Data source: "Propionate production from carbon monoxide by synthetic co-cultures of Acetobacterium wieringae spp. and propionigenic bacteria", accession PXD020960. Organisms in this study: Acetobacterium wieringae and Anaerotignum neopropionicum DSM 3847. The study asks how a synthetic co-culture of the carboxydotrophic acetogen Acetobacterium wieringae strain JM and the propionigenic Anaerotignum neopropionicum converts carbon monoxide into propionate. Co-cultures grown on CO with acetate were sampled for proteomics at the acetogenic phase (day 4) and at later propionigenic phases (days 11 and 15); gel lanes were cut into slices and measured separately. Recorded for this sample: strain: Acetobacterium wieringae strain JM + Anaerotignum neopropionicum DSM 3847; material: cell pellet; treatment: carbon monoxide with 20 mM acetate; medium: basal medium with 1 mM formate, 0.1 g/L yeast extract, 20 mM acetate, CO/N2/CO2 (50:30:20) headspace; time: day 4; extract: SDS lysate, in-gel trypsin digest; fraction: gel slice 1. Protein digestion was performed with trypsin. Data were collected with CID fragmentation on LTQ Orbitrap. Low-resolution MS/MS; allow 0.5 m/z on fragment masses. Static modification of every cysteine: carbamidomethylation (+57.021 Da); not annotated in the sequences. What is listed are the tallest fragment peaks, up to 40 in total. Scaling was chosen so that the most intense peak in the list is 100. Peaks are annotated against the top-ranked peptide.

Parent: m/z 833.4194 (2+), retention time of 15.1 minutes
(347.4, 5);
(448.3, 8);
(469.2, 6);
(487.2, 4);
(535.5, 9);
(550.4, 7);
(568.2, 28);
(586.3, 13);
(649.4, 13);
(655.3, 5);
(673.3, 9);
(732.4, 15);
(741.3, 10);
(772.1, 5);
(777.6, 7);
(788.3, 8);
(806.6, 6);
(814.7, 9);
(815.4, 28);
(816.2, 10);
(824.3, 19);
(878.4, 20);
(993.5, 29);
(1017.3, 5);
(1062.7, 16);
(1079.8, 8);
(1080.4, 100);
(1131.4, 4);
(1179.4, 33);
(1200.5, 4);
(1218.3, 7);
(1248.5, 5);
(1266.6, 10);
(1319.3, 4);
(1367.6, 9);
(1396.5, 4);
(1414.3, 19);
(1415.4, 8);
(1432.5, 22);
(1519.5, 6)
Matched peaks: 347.4 = y3 +ISK, 448.3 = y4 +T, 649.4 = y6 +NS, 878.4 = y8 +TQ, 993.5 = y9 +D, 1080.4 = y10 +S, 1179.4 = y11 +V, 1266.6 = y12 +S, 1367.6 = y13 +T, 741.3 = y14(2+) +N, 487.2 = b5, 586.3 = b6 +V, 673.3 = b7 +S, 788.3 = b8 +D, 1017.3 = b10 +TQ, 1131.4 = b11 +N, 1432.5 = b14 +STI, 1519.5 = b15 +S, 1248.5 = y12-H2O, 732.4 = y14-H2O(2+), 469.2 = b5-H2O, 568.2 = b6-H2O, 655.3 = b7-H2O, 1200.5 = b12-H2O, 824.3 = parent-H2O(2+)
Best candidate: AINTSVSDTQNSTISK (almost certain, 99%)
Mods: none
Monoisotopic mass: 1664.8217 Da
Bond coverage: 13 of 15
Protein: DUF87 domain-containing protein (FXB42_06125, A0A5D0WQW3)
Protein positions: 249-264
Species: Acetobacterium wieringae
Residues whose order the peaks leave open: A1-I2, T9-Q10